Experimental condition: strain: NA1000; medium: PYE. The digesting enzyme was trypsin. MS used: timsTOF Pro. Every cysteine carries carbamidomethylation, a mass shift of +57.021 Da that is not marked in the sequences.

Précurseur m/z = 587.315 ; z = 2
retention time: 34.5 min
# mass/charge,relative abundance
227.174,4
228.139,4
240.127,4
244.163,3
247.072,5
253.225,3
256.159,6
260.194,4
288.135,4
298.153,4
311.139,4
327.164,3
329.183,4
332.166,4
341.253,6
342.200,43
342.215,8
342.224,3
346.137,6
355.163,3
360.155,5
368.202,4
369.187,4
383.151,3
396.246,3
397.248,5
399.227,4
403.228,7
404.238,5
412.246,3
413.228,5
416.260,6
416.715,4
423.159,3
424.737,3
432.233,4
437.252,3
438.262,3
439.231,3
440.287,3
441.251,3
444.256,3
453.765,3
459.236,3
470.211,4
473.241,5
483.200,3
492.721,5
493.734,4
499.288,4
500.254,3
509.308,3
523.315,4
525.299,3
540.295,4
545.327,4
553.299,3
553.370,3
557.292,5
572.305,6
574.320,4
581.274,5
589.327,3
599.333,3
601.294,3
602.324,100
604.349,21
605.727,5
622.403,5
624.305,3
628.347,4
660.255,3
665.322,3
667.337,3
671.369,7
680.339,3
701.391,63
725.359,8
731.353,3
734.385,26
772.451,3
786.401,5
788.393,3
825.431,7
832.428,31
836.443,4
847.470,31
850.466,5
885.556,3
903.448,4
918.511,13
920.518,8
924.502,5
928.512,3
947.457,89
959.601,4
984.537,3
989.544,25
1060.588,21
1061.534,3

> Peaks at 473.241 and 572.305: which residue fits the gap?
The observed gap, 99.064, agrees with the residue mass of valine (V), 99.068.

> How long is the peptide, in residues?
The peptide has 10 residues.

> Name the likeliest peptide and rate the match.
LIDMVGEQLR
Estimated confidence: firm

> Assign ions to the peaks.
227.174 b2; 247.072 internal DM; 288.135 internal MVG; 342.200 b3; 360.155 internal IDM; 399.227 y3-NH3; 416.260 y3; 416.715 y7²⁺; 473.241 b4; 572.305 b5; 602.324 y5; 701.391 y6; 832.428 y7; 947.457 y8